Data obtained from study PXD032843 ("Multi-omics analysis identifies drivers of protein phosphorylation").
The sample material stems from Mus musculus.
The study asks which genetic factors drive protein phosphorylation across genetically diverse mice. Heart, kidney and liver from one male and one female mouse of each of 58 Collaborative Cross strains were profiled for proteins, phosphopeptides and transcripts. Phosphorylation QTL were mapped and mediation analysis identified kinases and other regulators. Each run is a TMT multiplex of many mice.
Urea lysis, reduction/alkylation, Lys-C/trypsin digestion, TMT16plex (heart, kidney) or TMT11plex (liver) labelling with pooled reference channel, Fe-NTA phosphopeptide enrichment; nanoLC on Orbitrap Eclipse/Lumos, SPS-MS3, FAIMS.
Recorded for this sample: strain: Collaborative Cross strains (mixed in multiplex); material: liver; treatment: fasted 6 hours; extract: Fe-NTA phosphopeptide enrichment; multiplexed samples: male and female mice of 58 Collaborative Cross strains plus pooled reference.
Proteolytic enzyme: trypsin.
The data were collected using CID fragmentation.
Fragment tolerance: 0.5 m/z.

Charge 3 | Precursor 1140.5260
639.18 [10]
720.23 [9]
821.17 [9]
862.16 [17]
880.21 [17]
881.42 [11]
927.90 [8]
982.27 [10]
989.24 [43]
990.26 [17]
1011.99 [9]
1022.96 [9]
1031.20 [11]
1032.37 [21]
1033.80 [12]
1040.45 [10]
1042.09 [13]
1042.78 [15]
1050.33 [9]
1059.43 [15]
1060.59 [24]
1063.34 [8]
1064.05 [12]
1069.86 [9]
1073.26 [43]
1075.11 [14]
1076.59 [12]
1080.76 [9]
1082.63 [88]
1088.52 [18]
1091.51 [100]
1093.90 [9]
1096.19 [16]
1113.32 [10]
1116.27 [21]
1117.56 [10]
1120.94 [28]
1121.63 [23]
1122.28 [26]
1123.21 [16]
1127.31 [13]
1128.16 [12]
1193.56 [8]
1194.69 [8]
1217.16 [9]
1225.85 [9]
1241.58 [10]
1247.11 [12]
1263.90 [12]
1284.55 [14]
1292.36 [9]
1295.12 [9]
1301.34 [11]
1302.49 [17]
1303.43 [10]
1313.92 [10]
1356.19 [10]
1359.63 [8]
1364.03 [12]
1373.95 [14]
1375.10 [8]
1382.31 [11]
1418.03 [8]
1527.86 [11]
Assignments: y4 (720.23) | y5 +T (821.17) | y7 +PA (989.24) | y17^2 (1059.43) | y20^2 +ESV (1217.16) | b11 (1302.49) | b18^2 (1032.37) | b11-H2O (1284.55) | b9 or b19^2 (1116.27) | y7+i (990.26) | b11+i (1303.43)
Likeliest peptide: (+229.16)-ATNLAGETESVSDC(+57.02)ADNVS(+79.97)EAPATSEQK(+229.16)
Chance of being right: 55%
Close rivals: (+229.16)-ATNLAGETESVS(+79.97)DC(+57.02)ADNVSEAPATSEQK(+229.16) - 15%; (+229.16)-AT(+79.97)NLAGETESVSDC(+57.02)ADNVSEAPATSEQK(+229.16) - 5%; (+229.16)-ATNLAGETES(+79.97)VSDC(+57.02)ADNVSEAPATSEQK(+229.16) - 5%
From protein: Lipopolysaccharide-responsive and beige-like anchor protein (Lrba, Q9ESE1); Protein positions: 1210-1237; Observed mass: 3418.556 Da